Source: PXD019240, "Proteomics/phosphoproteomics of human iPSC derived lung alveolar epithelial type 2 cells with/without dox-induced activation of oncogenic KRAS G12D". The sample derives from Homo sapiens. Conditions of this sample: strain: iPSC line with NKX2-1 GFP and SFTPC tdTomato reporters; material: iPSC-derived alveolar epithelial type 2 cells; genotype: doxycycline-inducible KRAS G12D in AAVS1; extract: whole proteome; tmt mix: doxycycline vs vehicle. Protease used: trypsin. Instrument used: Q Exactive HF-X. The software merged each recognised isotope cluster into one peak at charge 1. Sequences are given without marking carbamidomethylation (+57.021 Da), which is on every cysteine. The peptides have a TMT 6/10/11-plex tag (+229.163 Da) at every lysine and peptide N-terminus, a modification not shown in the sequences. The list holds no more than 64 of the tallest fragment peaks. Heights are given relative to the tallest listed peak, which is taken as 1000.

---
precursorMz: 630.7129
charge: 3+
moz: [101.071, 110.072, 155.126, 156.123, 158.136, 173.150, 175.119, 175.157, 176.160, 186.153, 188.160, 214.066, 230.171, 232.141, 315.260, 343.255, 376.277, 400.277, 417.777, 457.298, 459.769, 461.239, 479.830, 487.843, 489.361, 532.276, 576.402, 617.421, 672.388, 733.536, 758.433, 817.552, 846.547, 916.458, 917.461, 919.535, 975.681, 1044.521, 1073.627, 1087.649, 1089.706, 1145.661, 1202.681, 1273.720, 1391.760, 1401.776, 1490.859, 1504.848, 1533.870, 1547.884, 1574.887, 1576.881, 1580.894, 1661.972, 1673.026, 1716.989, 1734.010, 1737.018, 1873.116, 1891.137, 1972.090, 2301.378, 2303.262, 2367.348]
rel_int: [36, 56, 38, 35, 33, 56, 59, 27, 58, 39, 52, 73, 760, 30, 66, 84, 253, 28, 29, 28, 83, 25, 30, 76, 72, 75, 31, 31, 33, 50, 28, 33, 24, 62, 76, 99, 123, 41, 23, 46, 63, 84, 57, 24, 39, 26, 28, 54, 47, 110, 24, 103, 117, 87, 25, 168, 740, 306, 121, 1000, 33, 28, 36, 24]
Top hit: KESDLNGAQIK
P(correct): 90%
Other candidates: none in contention
Mods: only the fixed ones; Bonds covered: 6 of 10; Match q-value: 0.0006; From protein: Lamin-B1 (LMNB1, P20700); Position in protein: 124-134; Protein's organism: Homo sapiens; Precursor neutral mass: 1889.117 Da
Fragment annotation:
tag ion 230.171
y_1 376.277
b_6 1145.661
b_4(2+) 459.769
y_2 489.361
b_7 1202.681
Q immonium 101.071
y_3 617.421
b_9 1401.776
b_8 1273.720